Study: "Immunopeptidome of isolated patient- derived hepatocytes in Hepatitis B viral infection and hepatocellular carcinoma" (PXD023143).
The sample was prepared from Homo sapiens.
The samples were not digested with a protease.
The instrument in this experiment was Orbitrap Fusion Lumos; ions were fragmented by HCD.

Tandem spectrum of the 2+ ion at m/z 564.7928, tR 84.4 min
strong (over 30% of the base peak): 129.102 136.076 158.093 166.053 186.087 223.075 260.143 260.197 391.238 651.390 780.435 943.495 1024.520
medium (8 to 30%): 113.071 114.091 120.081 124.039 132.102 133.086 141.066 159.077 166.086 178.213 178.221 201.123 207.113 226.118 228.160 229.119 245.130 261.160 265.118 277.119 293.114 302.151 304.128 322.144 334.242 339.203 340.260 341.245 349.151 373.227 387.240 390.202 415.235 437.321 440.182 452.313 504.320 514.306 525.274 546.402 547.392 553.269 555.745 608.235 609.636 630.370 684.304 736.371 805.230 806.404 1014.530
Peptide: NAYEFIMKL
Probability correct: 99%
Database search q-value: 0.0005
Fragment matches:
132.102	y1
260.197	y2
391.238	y3
504.320	y4
651.390	y5
780.435	y6
943.495	y7
1014.530	y8
186.087	b2
349.151	b3
114.091	y1-H2O
373.227	y3-H2O
608.235	b5-NH3
158.093	a2
245.130	int(IM)
260.143	int(MK)
261.160	int(FI)
265.118	int(YE-CO)
277.119	int(EF)
293.114	int(YE)
390.202	int(EFI)
440.182	int(YEF)
553.269	int(YEFI)
120.081	F immonium
136.076	Y immonium